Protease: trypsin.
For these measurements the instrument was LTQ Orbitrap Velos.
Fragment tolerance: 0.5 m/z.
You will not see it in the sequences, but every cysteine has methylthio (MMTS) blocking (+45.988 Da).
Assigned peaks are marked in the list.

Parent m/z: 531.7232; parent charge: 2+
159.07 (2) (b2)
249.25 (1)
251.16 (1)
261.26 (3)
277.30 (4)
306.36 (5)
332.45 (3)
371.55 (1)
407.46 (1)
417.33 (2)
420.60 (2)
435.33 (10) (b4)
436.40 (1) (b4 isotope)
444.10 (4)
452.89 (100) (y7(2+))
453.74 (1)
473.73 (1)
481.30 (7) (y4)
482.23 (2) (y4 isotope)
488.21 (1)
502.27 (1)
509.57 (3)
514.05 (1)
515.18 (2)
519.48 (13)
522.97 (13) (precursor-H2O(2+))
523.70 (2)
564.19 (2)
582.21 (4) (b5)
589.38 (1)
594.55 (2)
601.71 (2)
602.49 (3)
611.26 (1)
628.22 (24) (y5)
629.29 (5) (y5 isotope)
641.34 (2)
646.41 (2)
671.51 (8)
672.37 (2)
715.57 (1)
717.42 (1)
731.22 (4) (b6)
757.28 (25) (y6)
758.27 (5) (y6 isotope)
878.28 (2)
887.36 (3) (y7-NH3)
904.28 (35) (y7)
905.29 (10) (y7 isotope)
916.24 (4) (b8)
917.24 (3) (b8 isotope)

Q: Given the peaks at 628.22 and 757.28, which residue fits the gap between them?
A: It works out to 129.06, which fits glutamate (E) (residue mass 129.04).

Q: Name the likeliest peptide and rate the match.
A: SAFEFCGQK, 99%

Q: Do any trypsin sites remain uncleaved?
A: No.